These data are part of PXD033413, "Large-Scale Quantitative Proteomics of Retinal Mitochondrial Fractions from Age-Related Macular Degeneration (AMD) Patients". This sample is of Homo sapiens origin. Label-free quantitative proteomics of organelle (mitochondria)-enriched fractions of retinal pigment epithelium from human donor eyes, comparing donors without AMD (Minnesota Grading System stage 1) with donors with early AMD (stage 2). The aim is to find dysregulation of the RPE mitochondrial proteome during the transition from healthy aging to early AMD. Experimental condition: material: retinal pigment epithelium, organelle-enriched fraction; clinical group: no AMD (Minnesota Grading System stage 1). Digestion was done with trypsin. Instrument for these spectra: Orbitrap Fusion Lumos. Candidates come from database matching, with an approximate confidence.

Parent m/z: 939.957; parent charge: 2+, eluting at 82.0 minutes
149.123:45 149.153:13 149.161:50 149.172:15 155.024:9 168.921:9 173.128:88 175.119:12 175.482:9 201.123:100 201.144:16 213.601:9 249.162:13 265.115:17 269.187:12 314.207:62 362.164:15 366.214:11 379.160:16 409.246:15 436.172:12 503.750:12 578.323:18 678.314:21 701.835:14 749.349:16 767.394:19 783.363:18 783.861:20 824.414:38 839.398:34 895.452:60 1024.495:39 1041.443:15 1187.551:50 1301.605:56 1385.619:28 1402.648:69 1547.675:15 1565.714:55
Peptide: SLIYTNYEAGKDDYVK
Posterior probability: 0.99
Modifications: none
Intensity explained: 68%
Protein match: Glutathione S-transferase P (GSTP1, P09211)
Location: 106-121
Taxon: Homo sapiens
Observed mass: 1877.899 Da
Termini: one end was not made by the enzyme
Matched peaks: {"201.123": "b2", "173.128": "a2", "1402.648": "y12", "314.207": "b3", "895.452": "y8", "1301.605": "y11", "1565.714": "y13", "1187.551": "y10", "1024.495": "y9", "824.414": "y7", "1385.619": "y12-NH3", "783.861": "y13^2 iso1", "767.394": "y6", "783.363": "y13^2", "578.323": "b5", "379.160": "internal-YTN", "409.246": "y3", "701.835": "y12^2", "503.750": "y9-H2O^2"}